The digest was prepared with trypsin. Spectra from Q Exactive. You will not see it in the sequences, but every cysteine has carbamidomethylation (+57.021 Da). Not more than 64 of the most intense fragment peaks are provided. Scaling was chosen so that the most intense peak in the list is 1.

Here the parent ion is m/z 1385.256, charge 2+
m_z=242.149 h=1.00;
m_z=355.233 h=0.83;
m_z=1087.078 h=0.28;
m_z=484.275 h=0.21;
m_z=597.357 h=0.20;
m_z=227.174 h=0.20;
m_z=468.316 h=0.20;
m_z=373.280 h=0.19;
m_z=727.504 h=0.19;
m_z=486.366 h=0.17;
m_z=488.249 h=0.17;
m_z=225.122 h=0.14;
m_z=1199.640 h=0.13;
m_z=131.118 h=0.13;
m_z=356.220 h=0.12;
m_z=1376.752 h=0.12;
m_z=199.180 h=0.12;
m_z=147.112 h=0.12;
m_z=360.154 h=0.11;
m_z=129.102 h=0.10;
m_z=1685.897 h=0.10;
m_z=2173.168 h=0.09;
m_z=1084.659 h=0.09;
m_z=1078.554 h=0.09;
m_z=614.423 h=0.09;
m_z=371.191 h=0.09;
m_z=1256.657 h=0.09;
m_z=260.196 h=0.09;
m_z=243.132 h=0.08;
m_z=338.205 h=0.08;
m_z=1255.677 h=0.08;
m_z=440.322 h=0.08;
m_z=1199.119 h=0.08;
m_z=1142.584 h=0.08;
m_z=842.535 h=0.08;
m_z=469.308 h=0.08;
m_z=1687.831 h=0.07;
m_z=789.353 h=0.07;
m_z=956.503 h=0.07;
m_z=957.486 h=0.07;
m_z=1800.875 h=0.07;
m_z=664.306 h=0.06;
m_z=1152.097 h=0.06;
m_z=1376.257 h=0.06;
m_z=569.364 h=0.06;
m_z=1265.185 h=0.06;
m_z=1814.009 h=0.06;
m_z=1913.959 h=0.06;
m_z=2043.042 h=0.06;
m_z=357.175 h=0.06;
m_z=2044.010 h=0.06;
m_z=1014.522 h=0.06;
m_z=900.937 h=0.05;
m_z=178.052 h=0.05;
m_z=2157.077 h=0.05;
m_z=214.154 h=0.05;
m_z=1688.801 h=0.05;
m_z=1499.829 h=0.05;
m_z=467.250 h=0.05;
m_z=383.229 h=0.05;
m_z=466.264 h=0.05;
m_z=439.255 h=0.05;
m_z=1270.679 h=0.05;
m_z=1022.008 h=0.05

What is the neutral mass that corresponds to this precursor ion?
First m/z − 1.00728, then × 2: 2768.497 Da.

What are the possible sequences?
- LQLLEPFDKWDGKDLEDLQILIK, probability 99%

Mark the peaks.
y1-H2O at 129.102, y1 at 147.112, int. LL-CO at 199.180, a2 at 214.154, b2-NH3 at 225.122, int. LL at 227.174, b2 at 242.149, int. LE at 243.132, y2 at 260.196, b3-NH3 at 338.205, b3 at 355.233, int. LLE at 356.220, int. DLQ at 357.175, int. PFD at 360.154, y3 at 373.280, a4 at 440.322, b4 at 468.316, int. QLLE at 484.275, y4 at 486.366, int. PFDK at 488.249, a5 at 569.364, b5 at 597.357, y5 at 614.423, y6 at 727.504, int. PFDKWD at 789.353, y7 at 842.535, b8 at 956.503, b17++ at 1022.008, b18++ at 1078.554, y9 at 1084.659, y18++ at 1087.078, b19++ at 1142.584, b20++ at 1199.119, y20-NH3++ at 1199.640, b21++ at 1255.677, b10 at 1270.679, p-H2O++ at 1376.257, p-NH3++ at 1376.752, y13 at 1499.829, y14 at 1685.897, y15 at 1814.009, y18 at 2173.168

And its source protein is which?
Aconitate hydratase, mitochondrial (ACO2, Q99798, Homo sapiens), residues 565 to 587; number of other genes with the same peptide: 1.

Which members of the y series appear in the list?
y1, y2, y3, y4, y5, y6, y7, y9, y13, y14, y15 and y18.

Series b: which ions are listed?
b2, b3, b4, b5, b8, b10, b17, b18, b19, b20 and b21.

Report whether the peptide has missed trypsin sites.
2, on the C-terminal side of K9 and K13.